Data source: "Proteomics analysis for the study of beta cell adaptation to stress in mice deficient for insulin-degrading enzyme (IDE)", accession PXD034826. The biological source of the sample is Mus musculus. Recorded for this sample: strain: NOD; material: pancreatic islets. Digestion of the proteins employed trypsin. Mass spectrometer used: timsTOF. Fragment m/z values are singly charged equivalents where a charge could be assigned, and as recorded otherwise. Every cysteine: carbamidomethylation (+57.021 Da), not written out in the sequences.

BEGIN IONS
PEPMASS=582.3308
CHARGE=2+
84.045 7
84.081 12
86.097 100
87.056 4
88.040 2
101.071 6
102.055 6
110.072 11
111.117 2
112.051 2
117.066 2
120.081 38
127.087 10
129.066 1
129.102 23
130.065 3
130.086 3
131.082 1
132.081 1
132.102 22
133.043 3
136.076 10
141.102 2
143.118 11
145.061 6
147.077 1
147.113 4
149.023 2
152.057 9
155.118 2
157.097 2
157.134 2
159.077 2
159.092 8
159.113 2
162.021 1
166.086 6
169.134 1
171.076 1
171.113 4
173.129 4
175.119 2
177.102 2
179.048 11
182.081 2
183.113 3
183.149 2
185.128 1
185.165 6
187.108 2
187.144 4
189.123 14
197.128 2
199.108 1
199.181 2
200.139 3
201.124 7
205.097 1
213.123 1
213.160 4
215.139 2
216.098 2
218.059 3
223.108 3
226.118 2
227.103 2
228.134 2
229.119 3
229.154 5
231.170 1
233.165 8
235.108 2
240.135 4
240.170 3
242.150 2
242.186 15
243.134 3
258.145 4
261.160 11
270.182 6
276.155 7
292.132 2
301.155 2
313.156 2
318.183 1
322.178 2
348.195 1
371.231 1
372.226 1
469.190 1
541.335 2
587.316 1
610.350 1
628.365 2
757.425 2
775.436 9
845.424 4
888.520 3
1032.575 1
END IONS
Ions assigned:
84.045 → imm E-H2O
84.081 → imm K-NH3
86.097 → imm L/I
102.055 → imm E
120.081 → imm F
132.102 → y1
171.113 → y2-H2O
189.123 → y2
240.135 → b2-H2O
258.145 → b2
276.155 → y3
348.195 → SFI internal
371.231 → y4-H2O
541.335 → b5
610.350 → b6-H2O
628.365 → b6
757.425 → b7-H2O
775.436 → b7
888.520 → b8
1032.575 → b10
Likeliest peptide: KEVLASFISGL (90%)
Modifications: none; Mass error: -10.9 ppm; Bond coverage: 7 of 10; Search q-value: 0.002; Protein match: ATP-citrate synthase (Acly, Q91V92); Location: 178-188; Precursor neutral mass: 1162.647 Da; Specificity: one end was not made by the enzyme; Residues the ladder does not order: K1-E2, V3-A5